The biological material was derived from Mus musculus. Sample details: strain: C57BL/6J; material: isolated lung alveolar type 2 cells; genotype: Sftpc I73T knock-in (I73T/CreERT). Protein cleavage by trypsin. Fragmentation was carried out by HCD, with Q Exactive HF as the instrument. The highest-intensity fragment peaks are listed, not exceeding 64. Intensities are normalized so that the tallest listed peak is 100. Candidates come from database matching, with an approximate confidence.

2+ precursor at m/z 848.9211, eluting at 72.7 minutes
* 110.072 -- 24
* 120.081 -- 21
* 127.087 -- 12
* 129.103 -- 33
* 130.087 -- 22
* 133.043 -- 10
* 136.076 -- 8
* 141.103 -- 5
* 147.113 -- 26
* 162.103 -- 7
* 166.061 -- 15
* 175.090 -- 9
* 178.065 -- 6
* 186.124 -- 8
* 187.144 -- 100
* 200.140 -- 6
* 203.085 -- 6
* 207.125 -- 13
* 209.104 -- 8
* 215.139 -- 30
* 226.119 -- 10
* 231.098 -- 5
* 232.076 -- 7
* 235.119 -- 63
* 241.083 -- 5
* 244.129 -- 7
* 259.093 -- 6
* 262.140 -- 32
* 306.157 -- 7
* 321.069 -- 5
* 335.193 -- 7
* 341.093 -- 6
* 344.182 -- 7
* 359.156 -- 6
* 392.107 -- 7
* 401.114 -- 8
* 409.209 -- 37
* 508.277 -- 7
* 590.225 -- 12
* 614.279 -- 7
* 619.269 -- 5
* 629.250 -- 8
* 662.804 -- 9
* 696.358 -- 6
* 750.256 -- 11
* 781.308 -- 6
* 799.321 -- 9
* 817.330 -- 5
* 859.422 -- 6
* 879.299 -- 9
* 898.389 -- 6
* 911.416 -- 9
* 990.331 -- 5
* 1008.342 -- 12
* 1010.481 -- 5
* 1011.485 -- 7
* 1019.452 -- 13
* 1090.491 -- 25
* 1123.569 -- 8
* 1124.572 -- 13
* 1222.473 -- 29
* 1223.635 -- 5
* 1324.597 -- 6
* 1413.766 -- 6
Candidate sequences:
* AMGSQVLVDC(cam)STLTSK | probable
Modifications: carbamidomethylation on C10 | Formula: C69H121N19O26S2 | Mass error: +6.2 ppm | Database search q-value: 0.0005 | From protein: Tumor-associated calcium signal transducer 2 (Tacstd2, Q8BGV3) | Position in protein: 51-66 | Taxon: Mus musculus | Measured neutral mass: 1695.828 Da | Residues the ladder does not order: A1-M2, G3-V6, D9-L13, T14-S15
Matched peaks:
  129.10 y1-H2O
  130.09 y1-NH3
  133.04 immonium C(cam)
  147.11 y1
  175.09 a2
  203.09 b2
  335.19 y3
  911.42 y8
  1010.48 y9
  1011.49 y9 iso1
  1123.57 y10